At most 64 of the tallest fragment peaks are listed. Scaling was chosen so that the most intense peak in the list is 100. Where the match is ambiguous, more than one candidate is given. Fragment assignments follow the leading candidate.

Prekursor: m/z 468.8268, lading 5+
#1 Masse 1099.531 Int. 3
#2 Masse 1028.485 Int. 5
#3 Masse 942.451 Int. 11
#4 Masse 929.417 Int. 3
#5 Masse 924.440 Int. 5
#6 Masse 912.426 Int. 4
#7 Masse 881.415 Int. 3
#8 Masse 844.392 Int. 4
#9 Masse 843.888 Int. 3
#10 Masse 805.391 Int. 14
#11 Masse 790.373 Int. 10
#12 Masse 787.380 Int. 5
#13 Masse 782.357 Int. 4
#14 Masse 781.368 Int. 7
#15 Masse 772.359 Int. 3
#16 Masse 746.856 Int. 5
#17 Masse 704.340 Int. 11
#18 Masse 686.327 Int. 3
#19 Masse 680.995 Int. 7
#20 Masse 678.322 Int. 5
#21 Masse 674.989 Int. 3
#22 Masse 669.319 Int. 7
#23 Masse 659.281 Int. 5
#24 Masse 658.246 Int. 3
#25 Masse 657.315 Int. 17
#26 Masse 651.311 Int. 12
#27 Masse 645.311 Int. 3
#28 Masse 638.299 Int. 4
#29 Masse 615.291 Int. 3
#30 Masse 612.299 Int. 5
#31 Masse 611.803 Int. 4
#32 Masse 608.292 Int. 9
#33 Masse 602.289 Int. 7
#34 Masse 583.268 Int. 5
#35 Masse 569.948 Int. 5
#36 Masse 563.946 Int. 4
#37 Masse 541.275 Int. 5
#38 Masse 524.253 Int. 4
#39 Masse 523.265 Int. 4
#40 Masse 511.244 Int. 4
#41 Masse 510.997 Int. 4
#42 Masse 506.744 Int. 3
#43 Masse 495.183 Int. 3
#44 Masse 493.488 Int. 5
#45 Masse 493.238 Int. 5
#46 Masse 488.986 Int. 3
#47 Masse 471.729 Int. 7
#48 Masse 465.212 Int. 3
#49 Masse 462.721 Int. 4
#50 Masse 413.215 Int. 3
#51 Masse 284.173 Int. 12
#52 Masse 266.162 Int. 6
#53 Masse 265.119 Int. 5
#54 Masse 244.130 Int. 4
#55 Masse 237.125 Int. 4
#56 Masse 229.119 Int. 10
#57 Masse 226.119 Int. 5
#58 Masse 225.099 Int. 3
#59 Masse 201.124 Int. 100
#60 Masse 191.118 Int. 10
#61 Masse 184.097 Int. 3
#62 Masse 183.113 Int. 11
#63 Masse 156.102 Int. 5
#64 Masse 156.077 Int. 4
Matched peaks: 284.17 y2 | 413.22 y3 | 541.28 y4 | 704.34 y5 | 805.39 y6 | 942.45 y7 | 471.73 y7++ | 678.32 y11++ | 746.86 y12++ | 790.37 y13++ | 569.95 y14+++ | 608.29 y15+++ | 657.32 y16+++ | 681.00 y17+++ | 229.12 b2 | 686.33 b18+++ | 266.16 y2-H2O | 523.27 y4-H2O | 524.25 y4-NH3 | 787.38 y6-H2O | 924.44 y7-H2O | 462.72 y7-H2O++ | 611.80 y10-H2O++ | 612.30 y10-NH3++ | 669.32 y11-H2O++ | 781.37 y13-H2O++ | 201.12 a2 | 225.10 SH internal | 237.13 TY-CO internal | 244.13 DK internal | 265.12 TY internal
Candidate sequences: {"DLAAFDKSHDQAVHTYQEHK": 0.99}
Chemical formula: C102H150N30O34; Monoisotopic mass: 2339.0931 Da; Cleavages seen: 14 of 19; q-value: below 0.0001; Source protein: Leukotriene A-4 hydrolase (Lta4h, P24527); Species: Mus musculus; Order not shown by the fragments: D1-L2, D10-V13, H19-K20

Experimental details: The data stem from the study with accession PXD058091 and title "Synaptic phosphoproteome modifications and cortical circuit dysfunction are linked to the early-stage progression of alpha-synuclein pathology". The analysed material came from Mus musculus. Conditions of this sample: strain: C57; material: sensorimotor cortex homogenate; treatment: alpha-synuclein preformed fibrils; time: 3 months post-injection; extract: phosphopeptide enrichment (PolyMAC). Proteins were proteolysed with trypsin. Acquired on Orbitrap Fusion Lumos with HCD.